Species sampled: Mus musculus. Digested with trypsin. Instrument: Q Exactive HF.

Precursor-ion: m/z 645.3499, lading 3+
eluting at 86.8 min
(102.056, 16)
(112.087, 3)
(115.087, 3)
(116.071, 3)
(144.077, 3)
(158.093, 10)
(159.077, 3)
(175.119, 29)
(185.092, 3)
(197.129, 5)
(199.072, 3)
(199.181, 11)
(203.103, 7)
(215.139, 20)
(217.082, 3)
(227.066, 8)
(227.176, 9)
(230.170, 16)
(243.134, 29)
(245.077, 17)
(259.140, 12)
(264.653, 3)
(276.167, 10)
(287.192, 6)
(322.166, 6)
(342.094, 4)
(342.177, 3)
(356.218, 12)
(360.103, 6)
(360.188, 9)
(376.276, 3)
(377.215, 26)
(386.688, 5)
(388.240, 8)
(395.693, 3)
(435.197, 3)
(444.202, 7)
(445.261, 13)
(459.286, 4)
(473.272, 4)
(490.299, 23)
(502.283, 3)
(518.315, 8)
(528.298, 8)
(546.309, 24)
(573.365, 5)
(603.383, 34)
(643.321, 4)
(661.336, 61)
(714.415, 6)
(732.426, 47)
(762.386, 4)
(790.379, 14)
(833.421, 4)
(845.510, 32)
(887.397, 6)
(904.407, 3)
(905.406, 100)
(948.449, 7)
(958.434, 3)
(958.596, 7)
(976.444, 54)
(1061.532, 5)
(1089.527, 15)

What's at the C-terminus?
Arginine [R].

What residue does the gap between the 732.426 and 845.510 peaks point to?
A residue mass of 113.084, that of leucine or isoleucine (L/I), matches the observed gap of 113.084.

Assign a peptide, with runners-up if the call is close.
- (tmt)-GTGTDEDALIEILTTR (prob. 0.99)

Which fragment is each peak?
905.406 [b(7)+] | 661.336 [b(5)+] | 976.444 [b(8)+] | 732.426 [y(6)+] | 603.383 [y(5)+] | 845.510 [y(7)+] | 243.134 [int IE] | 175.119 [y(1)+] | 377.215 [y(3)+] | 546.309 [b(4)+] | 490.299 [y(4)+] | 215.139 [int LT] | 245.077 [int DE] | 230.170 [tag ion] | 102.056 [immonium E] | 1089.527 [b(9)+] | 790.379 [b(6)+] | 445.261 [b(3)+] | 356.218 [int LIE] | 259.140 [y(2)-NH3+] | 199.181 [int LI-CO] | 158.093 [y(1)-NH3+] | 276.167 [y(2)+] | 360.188 [y(3)-NH3+] | 227.176 [int LI] | 388.240 [b(2)+] | 528.298 [b(4)-H2O+] | 227.066 [int DE-H2O] | 518.315 [a(4)+] | 958.596 [y(8)+] | 948.449 [a(8)+] | 203.103 [int TT] | 714.415 [y(6)-H2O+] | 287.192 [b(1)+] | 360.103 [int DED] | 887.397 [b(7)-H2O+] | 1061.532 [a(9)+] | 197.129 [int LT-H2O] | 473.272 [y(4)-NH3+] | 342.094 [int DED-H2O] | 643.321 [b(5)-H2O+] | 762.386 [a(6)+] | 217.082 [int TD] | 112.087 [immonium R-NH3] | 159.077 [int TG] | 958.434 [b(8)-H2O+] | 199.072 [int TD-H2O] | 185.092 [int TT-H2O]

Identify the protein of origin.
Annexin A3 (Anxa3, O35639), residues 105 to 120.

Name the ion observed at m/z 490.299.
Peak at m/z 490.299, assigned y(4)+: the last 4 residues (LTTR), charge 1+.

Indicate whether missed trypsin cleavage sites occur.
None present.

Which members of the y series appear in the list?
y1, y2, y3, y4, y5, y6, y7 and y8.